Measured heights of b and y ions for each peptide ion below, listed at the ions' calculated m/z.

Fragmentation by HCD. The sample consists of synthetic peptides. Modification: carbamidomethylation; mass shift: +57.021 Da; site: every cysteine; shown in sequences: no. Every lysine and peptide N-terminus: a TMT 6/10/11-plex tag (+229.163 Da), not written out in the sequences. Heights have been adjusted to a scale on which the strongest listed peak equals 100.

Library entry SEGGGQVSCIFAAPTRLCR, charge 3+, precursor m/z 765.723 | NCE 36
(175.119, 25%) "y1"
(317.202, 8%) "b1"
(401.721, 9%) "y6++"
(437.240, 6%) "y7++"
(446.245, 10%) "b2"
(472.758, 5%) "y8++"
(503.266, 7%) "b3"
(546.293, 10%) "y9++"
(560.288, 13%) "b4"
(602.835, 6%) "y10++"
(617.309, 17%) "b5"
(726.366, 15%) "y12++"
(745.368, 100%) "b6"
(802.435, 17%) "y6"
(844.436, 29%) "b7"
(873.472, 11%) "y7"
(925.462, 40%) "y17++"
(931.468, 27%) "b8"
(944.509, 15%) "y8"
(989.983, 14%) "y18++"
(1061.025, 23%) "b18++"
(1091.499, 37%) "b9"
(1204.583, 16%) "b10"

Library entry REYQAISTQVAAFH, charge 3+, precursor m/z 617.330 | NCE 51
(156.077, 100%) "y1"
(193.639, 2%) "b1++"
(258.161, 4%) "b2++"
(303.145, 8%) "y2"
(339.692, 4%) "b3++"
(374.182, 2%) "y3"
(386.271, 5%) "b1"
(403.722, 25%) "b4++"
(430.717, 2%) "y8++"
(439.240, 26%) "b5++"
(495.782, 13%) "b6++"
(515.314, 2%) "b2"
(539.298, 10%) "b7++"
(589.822, 4%) "b8++"
(653.851, 4%) "b9++"
(678.377, 7%) "b3"
(806.436, 8%) "b4"
(877.473, 12%) "b5"
(990.557, 3%) "b6"
(1077.589, 2%) "b7"
(1178.637, 1%) "b8"

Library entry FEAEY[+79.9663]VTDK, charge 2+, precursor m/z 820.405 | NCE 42
(376.276, 100%) "y1"
(377.239, 49%) "b1"
(491.303, 16%) "y2"
(506.281, 67%) "b2"
(577.318, 24%) "b3"
(592.350, 23%) "y3"
(691.419, 10%) "y4"
(706.361, 43%) "b4"
(934.448, 3%) "y5"
(949.391, 14%) "b5"
(1048.459, 4%) "b6"
(1134.528, 2%) "y7"
(1264.534, 4%) "b8"

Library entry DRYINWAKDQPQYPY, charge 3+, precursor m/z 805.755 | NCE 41
(182.081, 6%) "y1"
(251.153, 10%) "b2++"
(279.134, 100%) "y2"
(332.684, 2%) "b3++"
(345.197, 12%) "b1"
(442.197, 6%) "y3"
(446.248, 8%) "b5++"
(501.298, 8%) "b2"
(539.288, 4%) "b6++"
(574.806, 4%) "b7++"
(664.362, 2%) "b3"
(753.435, 8%) "b8++"
(777.446, 3%) "b4"
(810.949, 55%) "b9++"
(874.978, 14%) "b10++"
(891.489, 6%) "b5"
(923.504, 5%) "b11++"
(987.534, 3%) "b12++"
(1077.568, 2%) "b6"
(1148.605, 4%) "b7"

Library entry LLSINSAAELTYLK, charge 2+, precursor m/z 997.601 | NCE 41
(343.254, 100%) "b1"
(376.276, 66%) "y1"
(456.338, 56%) "b2"
(489.360, 30%) "y2"
(543.370, 64%) "b3"
(652.423, 22%) "y3"
(656.454, 17%) "b4"
(753.471, 18%) "y4"
(770.497, 19%) "b5"
(857.529, 12%) "b6"
(866.555, 9%) "y5"
(928.567, 13%) "b7"
(995.597, 4%) "y6"
(999.604, 10%) "b8"
(1066.635, 5%) "y7"
(1128.646, 12%) "b9"
(1137.672, 2%) "y8"
(1224.704, 3%) "y9"
(1241.730, 4%) "b10"
(1338.747, 2%) "y10"
(1342.778, 1%) "b11"

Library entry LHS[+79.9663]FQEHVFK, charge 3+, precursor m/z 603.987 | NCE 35
(343.254, 11%) "b1"
(376.276, 29%) "y1"
(380.239, 18%) "y4++"
(444.761, 2%) "y5++"
(461.723, 2%) "b5++"
(480.313, 5%) "b2"
(508.790, 2%) "y6++"
(523.344, 100%) "y2"
(582.324, 3%) "y7++"
(594.774, 2%) "b7++"
(622.413, 45%) "y3"
(759.471, 10%) "y4"
(888.514, 4%) "y5"

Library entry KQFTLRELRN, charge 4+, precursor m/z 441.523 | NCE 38
(133.061, 11%) "y1"
(289.162, 5%) "y2"
(294.218, 30%) "b1++"
(358.247, 100%) "b2++"
(400.741, 7%) "y6++"
(402.246, 45%) "y3"
(411.601, 23%) "b6+++"
(431.781, 66%) "b3++"
(451.264, 4%) "y7++"
(454.615, 31%) "b7+++"
(482.305, 66%) "b4++"
(492.310, 32%) "b8+++"
(538.847, 16%) "b5++"
(588.828, 7%) "y9++"

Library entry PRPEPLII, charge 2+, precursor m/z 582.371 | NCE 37
(132.102, 9%) "y1"
(245.186, 20%) "y2"
(355.213, 58%) "b4++"
(403.740, 57%) "b5++"
(455.323, 6%) "y4"
(460.282, 100%) "b6++"
(516.824, 50%) "b7++"
(681.418, 7%) "y6"
(709.419, 14%) "b4"
(806.472, 4%) "b5"
(919.556, 24%) "b6"
(1032.640, 2%) "b7"

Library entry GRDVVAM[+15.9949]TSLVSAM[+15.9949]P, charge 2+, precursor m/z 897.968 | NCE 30
(116.071, 8%) "y1"
(263.106, 23%) "y2"
(334.143, 6%) "y3"
(421.175, 8%) "y4"
(443.293, 1%) "b2"
(520.244, 3%) "y5"
(558.320, 11%) "b3"
(581.808, 13%) "b9++"
(638.350, 32%) "b10++"
(657.388, 3%) "b4"
(687.884, 53%) "b11++"
(731.400, 41%) "b12++"
(756.457, 8%) "b5"
(766.919, 59%) "b13++"
(827.494, 4%) "b6"
(840.437, 100%) "b14++"
(974.529, 3%) "b7"
(1075.577, 1%) "b8"
(1162.609, 3%) "b9"
(1275.693, 6%) "b10"
(1374.761, 15%) "b11"
(1461.793, 5%) "b12"
(1532.830, 9%) "b13"